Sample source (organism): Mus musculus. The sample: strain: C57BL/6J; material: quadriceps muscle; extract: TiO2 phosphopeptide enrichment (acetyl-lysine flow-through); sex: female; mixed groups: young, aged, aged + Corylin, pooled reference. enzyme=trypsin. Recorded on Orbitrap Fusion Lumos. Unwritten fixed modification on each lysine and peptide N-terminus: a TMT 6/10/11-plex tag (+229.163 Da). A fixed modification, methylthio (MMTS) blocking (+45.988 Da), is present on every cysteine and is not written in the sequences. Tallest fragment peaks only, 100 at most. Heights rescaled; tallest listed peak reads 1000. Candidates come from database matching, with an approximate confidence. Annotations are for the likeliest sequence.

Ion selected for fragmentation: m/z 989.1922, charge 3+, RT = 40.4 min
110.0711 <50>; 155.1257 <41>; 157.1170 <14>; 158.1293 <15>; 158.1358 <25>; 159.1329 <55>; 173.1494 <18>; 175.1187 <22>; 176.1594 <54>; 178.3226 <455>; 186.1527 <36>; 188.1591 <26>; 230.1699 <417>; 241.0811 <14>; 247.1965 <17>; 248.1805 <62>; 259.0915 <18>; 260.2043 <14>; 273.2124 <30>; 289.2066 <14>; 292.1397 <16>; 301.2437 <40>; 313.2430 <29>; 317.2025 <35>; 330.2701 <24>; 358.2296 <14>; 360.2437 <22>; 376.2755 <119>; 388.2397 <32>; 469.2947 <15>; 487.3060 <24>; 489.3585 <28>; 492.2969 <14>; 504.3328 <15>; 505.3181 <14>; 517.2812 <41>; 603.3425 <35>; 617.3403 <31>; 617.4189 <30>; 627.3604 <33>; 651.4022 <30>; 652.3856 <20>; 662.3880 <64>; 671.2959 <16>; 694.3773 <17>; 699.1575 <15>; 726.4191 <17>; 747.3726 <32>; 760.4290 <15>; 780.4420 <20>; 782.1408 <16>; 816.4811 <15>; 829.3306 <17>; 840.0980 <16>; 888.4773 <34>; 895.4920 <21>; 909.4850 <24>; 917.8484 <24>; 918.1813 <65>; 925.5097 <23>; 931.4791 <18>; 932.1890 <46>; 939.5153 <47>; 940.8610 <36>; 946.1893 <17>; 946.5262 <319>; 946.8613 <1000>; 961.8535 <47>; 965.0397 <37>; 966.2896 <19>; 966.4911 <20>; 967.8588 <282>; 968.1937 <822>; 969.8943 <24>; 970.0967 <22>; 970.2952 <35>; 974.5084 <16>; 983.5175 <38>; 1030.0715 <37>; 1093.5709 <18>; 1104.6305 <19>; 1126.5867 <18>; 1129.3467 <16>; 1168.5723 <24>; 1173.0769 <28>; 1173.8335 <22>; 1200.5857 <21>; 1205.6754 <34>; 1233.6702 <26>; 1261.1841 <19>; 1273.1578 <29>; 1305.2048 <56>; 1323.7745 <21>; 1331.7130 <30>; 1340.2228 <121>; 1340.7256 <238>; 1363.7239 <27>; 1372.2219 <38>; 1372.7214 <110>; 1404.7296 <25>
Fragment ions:
  376.2755 y1
  504.3328 y2
  651.4022 y3
  780.4420 y4
  909.4850 y5
  931.4791 y11++
  317.2025 b1
  388.2397 b2
  517.2812 b3
  747.3726 b5
  1104.6305 b6
  1233.6702 b7
  617.3403 b7++
  1093.5709 b13++
  487.3060 y2-NH3
  289.2066 a1
  360.2437 a2
  1205.6754 a7
  967.8588 precursor-CH4SO+++
  983.5175 precursor-NH3+++
  230.1699 cleaved tag
  968.1937 precursor-CH4SO+++ isotope
Likeliest peptide: SAETEKEM[+15.9949]ATM[+15.9949]KEEFQK 0.90
Molecular formula: C116[13C]16H217N25[15N]4O42S2 | Theoretical neutral mass: 2964.5596 Da | Precursor mass error: -1.6 ppm | Matched intensity: 33% | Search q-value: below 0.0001 | Neutral mass: 2964.555 Da | Order not shown by the fragments: T4-E5, M8-K12